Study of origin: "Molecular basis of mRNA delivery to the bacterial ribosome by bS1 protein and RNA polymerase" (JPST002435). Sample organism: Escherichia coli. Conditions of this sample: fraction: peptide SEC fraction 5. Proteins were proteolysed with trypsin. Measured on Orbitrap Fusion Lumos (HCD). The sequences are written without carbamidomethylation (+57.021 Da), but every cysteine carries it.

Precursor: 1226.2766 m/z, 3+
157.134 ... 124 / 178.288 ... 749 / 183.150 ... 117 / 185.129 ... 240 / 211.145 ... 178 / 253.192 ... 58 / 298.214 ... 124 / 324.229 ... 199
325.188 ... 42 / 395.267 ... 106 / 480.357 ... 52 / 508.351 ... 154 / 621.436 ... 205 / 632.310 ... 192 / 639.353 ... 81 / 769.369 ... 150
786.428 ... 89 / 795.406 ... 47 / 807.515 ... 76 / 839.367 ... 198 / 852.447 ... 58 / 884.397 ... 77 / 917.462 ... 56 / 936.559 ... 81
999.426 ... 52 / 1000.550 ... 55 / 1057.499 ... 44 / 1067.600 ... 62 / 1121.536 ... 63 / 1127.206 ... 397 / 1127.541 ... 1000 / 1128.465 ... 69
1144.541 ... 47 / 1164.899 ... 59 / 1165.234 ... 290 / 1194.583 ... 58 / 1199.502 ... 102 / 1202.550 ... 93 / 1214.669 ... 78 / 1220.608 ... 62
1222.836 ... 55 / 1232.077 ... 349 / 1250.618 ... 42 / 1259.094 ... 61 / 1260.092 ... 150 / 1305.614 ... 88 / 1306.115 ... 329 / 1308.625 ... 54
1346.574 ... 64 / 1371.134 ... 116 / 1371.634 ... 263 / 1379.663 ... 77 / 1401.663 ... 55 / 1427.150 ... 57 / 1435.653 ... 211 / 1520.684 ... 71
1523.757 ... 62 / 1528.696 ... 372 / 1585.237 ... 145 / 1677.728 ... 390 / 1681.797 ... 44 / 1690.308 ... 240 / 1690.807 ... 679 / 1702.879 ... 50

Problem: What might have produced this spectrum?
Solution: ALLPLLWEMFPNHPNLLPAYFAEDDHPQMEK
Confidence: 99%
Alternative assignments: none found

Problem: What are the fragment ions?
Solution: {"a2": 157.134, "int(LP-28)": 183.150, "b2": 185.129, "int(LP)": 211.145, "b3": 298.214, "int(LLP)": 324.229, "int(PNL)": 325.188, "b4": 395.267, "a5": 480.357, "b5": 508.351, "b6": 621.436, "y5": 632.310, "int(PLLWE)": 639.353, "y6": 769.369, "b7": 807.515, "y14^2+": 839.367, "y7": 884.397, "b8": 936.559, "y8": 999.426, "b17^2+": 1000.550, "b9": 1067.600, "y28^3+": 1127.206, "y28^3+ iso1": 1127.541, "y9": 1128.465, "y29^3+": 1164.899, "y10": 1199.502, "b10": 1214.669, "precursor-17^3+": 1220.608, "y21^2+": 1232.077, "y22^2+": 1305.614, "y11": 1346.574, "y23^2+": 1371.134, "y23^2+ iso1": 1371.634, "y24-17^2+": 1427.150, "y24^2+": 1435.653, "y25^2+": 1528.696, "y26^2+": 1585.237, "y14": 1677.728, "y28-17^2+": 1681.797, "y28^2+": 1690.308, "y28^2+ iso1": 1690.807}